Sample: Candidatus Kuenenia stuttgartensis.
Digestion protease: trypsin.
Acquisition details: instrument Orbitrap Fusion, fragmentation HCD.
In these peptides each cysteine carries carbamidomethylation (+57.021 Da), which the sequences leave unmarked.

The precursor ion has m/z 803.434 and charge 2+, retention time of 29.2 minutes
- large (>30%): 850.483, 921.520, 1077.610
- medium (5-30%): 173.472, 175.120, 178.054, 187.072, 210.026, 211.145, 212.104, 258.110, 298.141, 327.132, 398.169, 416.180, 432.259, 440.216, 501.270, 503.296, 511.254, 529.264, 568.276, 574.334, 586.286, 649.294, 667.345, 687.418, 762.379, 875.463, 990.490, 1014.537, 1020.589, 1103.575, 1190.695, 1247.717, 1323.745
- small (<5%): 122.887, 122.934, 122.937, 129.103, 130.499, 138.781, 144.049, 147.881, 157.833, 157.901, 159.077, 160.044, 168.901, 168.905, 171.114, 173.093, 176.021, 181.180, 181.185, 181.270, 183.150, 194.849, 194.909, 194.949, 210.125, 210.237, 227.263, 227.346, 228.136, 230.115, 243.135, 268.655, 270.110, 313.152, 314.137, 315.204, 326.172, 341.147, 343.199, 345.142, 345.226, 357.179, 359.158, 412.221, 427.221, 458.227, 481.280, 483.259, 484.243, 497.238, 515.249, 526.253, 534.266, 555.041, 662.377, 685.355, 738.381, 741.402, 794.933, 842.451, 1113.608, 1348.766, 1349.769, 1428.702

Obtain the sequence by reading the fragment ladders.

Charge 2+ and m/z 803.434 put the neutral mass of the precursor at 1604.853 Da.

We read the y series from the C-terminus, starting from water plus a proton (19.018):
y1 175.120: +156.102 = R
y3 345.226: +170.106 = maybe A + V, or G + L/I; order not shown
y4 432.259: +87.033 = S
y5 503.296: +71.037 = A
y6 574.334: +71.038 = A
y7 687.418: +113.084 = L/I
y8 850.483: +163.065 = Y
y9 921.520: +71.037 = A
y10 1020.589: +99.069 = V
y11 1077.610: +57.021 = G
y12 1190.695: +113.085 = L/I
y13 1247.717: +57.022 = G
y14 1348.766: +101.049 = T
End of the y ladder to MH+: 257.09 = maybe C(+57.02) + P, or E + Q; order not shown

b fragments, read from the N-terminus, starting with one proton (1.007):
b ion 187.072: +186.065 = maybe W, or A + D, or E + G; order not shown
b ion 258.110: +71.038 = A
b ion 359.158: +101.048 = T
b ion 416.180: +57.022 = G
b ion 529.264: +113.084 = L/I
b ion 586.286: +57.022 = G
b ion 685.355: +99.069 = V
b ion 1103.575: +418.220 = a gap that this step does not resolve

That gives <186.065>ATGLGVAYLAAS<170.106>R; these steps do not settle the rest. Mass does not tell L from I, so L stands for either.

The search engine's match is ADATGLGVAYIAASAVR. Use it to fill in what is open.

AD weighs 186.064, for the gap of 186.065.
AV weighs 170.106, for the gap of 170.106.
Calculated mass 1604.852 Da; observed 1604.853 Da.

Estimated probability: 99%
Fragment matches: 175.120: y1; 345.226: y3; 432.259: y4; 503.296: y5; 574.334: y6; 687.418: y7; 850.483: y8; 921.520: y9; 1020.589: y10; 1077.610: y11; 1190.695: y12; 1247.717: y13; 1348.766: y14; 187.072: b2; 258.110: b3; 359.158: b4; 416.180: b5; 529.264: b6; 586.286: b7; 685.355: b8; 1103.575: b12; 341.147: b4-H2O; 398.169: b5-H2O; 511.254: b6-H2O; 568.276: b7-H2O; 667.345: b8-H2O; 738.381: b9-H2O; 1014.537: b11-H2O; 159.077: a2; 230.115: a3; 501.270: a6; 171.114: int GL; 173.093: int AT; 228.136: int GLG; 343.199: int ATGL; 345.142: int DATG; 1349.769: y14 iso1